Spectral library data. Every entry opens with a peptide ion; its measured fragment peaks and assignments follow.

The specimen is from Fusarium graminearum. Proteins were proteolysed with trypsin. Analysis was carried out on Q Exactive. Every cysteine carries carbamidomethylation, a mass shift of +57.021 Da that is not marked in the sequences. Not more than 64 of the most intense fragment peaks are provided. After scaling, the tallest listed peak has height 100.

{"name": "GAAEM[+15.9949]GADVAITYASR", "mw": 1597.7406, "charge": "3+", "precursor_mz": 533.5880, "peak_mz": [597.301, 496.253, 710.385, 333.189, 781.423, 719.268, 136.076, 818.338, 175.120, 237.124, 391.130, 889.374, 245.125, 316.162, 120.081, 129.066, 129.103, 262.152, 476.184, 265.119, 502.157, 580.280, 157.134, 579.291, 387.133, 604.245, 215.139, 479.227, 158.093, 763.418, 155.082, 701.257, 133.086, 655.272, 591.206, 871.360, 553.271, 692.383, 800.325, 201.088, 187.108, 200.103, 754.332, 825.386, 790.311, 239.096, 244.093, 187.145, 348.124, 316.097, 221.086, 690.279, 608.267, 520.172, 225.044, 259.075, 185.129, 540.242, 412.184, 693.364, 329.147, 147.113, 205.064, 159.077], "intensity": [100.0, 52.6, 39.0, 28.7, 18.5, 18.2, 16.0, 13.8, 13.7, 11.4, 8.7, 8.4, 7.5, 7.4, 7.0, 6.3, 6.2, 5.8, 5.8, 5.7, 5.4, 5.2, 5.1, 4.8, 4.8, 4.7, 4.7, 4.6, 4.6, 4.5, 4.5, 4.5, 4.4, 4.3, 4.2, 4.1, 4.1, 4.1, 4.0, 4.0, 4.0, 4.0, 3.9, 3.8, 3.7, 3.7, 3.6, 3.3, 3.2, 3.0, 2.9, 2.8, 2.7, 2.6, 2.6, 2.5, 2.5, 2.4, 2.4, 2.3, 2.3, 2.3, 2.3, 2.2], "label": ["y5", "y4", "y6", "y3", "y7", "b8", "Y immonium", "b9", "y1", "internal-TY-CO", "internal-M[+15.9949]GAD", "b10", "y2-NH3", "y3-NH3", "", "b2", "", "y2", "b5", "internal-TY", "", "y5-NH3", "internal-AI-CO", "y5-H2O", "", "b7", "internal-IT", "y4-NH3", "y1-NH3", "y7-H2O", "", "b8-H2O", "", "b8-CH4SO", "", "b10-H2O", "", "", "b9-H2O", "internal-AE", "", "b3", "", "", "", "", "internal-GAD", "internal-IT-CO", "internal-AEM[+15.9949]", "", "", "", "", "", "", "", "internal-AI", "b7-CH4SO", "b5-CH4SO", "y6-NH3", "b4", "", "internal-M[+15.9949]G", "internal-AS"]}
Conf.: 99%

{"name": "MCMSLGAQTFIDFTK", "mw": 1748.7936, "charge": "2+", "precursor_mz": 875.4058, "peak_mz": [292.079, 1127.581, 1327.690, 149.075, 510.253, 1240.660, 770.406, 1458.737, 492.141, 1070.551, 264.084, 361.100, 804.416, 136.076, 623.344, 395.229, 332.109, 423.122, 248.161, 705.349, 871.454, 275.052, 379.113, 669.325, 227.103, 1287.648, 999.507, 129.102, 477.238, 359.171, 510.150, 1109.572, 474.187, 496.247, 873.293, 745.384, 339.205, 818.063, 201.124, 130.086, 600.302, 183.150, 380.359, 201.069, 175.120, 147.113, 314.153, 133.044, 189.342, 170.153], "intensity": [100.0, 53.4, 39.2, 34.7, 26.9, 24.0, 21.0, 19.6, 18.5, 18.5, 18.4, 17.5, 15.0, 13.9, 13.7, 13.6, 13.4, 12.9, 12.4, 12.3, 11.8, 11.1, 10.9, 10.7, 10.4, 9.3, 9.2, 8.7, 8.4, 8.2, 8.2, 7.8, 7.8, 7.8, 7.8, 7.6, 7.5, 7.5, 7.0, 7.0, 6.6, 6.4, 6.0, 5.4, 5.4, 5.3, 5.3, 4.8, 4.2, 3.9], "label": ["b2", "y10", "y12", "", "y4", "y11", "y6", "y13", "b4-H2O", "y9", "a2", "internal-CMS-H2O", "", "", "y5", "y3", "", "b3", "y2", "", "y7", "", "internal-CMS", "", "", "", "y8", "y1-H2O", "internal-TFID", "", "b4", "y10-H2O", "", "", "", "", "", "", "internal-SL", "y1-NH3", "", "", "", "", "", "y1", "", "C(cam) immonium", "", ""]}
Conf.: 99%

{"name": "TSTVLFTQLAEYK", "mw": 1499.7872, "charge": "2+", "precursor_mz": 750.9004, "peak_mz": [999.517, 272.125, 1112.602, 852.448, 254.114, 371.194, 173.129, 310.177, 510.258, 623.342, 290.135, 201.124, 171.077, 161.092, 1211.672, 421.209, 439.219, 120.081, 147.113, 189.087, 389.203, 343.198, 143.082, 129.103, 230.114, 183.114, 325.188, 353.183, 361.210, 155.118, 270.146, 690.344, 296.197, 490.268, 543.282, 314.208, 136.076, 734.376, 377.182, 466.266, 233.166, 1312.711, 803.434, 561.305, 130.087, 110.072, 484.278, 185.165, 314.172, 981.507, 359.171, 213.159, 261.161, 674.396, 252.134, 414.236, 502.288, 288.156, 385.209, 201.088, 116.071, 472.254, 292.166, 228.099], "intensity": [100.0, 96.1, 88.7, 59.3, 44.9, 43.6, 35.1, 34.7, 32.5, 25.3, 25.0, 23.5, 20.8, 20.8, 18.6, 18.3, 17.6, 17.5, 17.0, 16.7, 16.5, 15.5, 14.8, 14.2, 12.7, 12.6, 12.5, 12.4, 12.0, 11.6, 11.6, 11.5, 11.0, 10.5, 10.4, 9.7, 9.4, 9.4, 8.9, 8.7, 8.7, 8.4, 8.4, 8.1, 7.9, 7.7, 7.4, 7.4, 7.4, 7.3, 6.8, 6.2, 6.1, 5.9, 5.9, 5.9, 5.4, 5.3, 5.3, 5.0, 4.9, 4.7, 4.7, 4.7], "label": ["y8", "b3-H2O", "y9", "y7", "", "b4-H2O", "internal-TV-CO", "y2", "y4", "y5", "b3", "internal-TV", "b2-H2O", "a2", "y10", "y3-H2O", "y3", "F immonium", "y1", "b2", "b4", "internal-TQL", "", "y1-H2O", "internal-TQ", "internal-TV-H2O", "internal-TQL-H2O", "", "a4", "", "internal-STV-H2O", "", "internal-TVL-H2O", "internal-LFTQ", "", "internal-TVL", "Y immonium", "y6-NH3", "internal-FTQ", "", "internal-LF-CO", "y11", "", "", "y1-NH3", "", "b5-H2O", "internal-VL-CO", "internal-LAE", "y8-H2O", "internal-FTQ-H2O", "internal-VL", "internal-LF", "", "", "internal-TQLA", "b5", "internal-STV", "", "internal-AE", "", "", "y2-H2O", ""]}
Conf.: 99%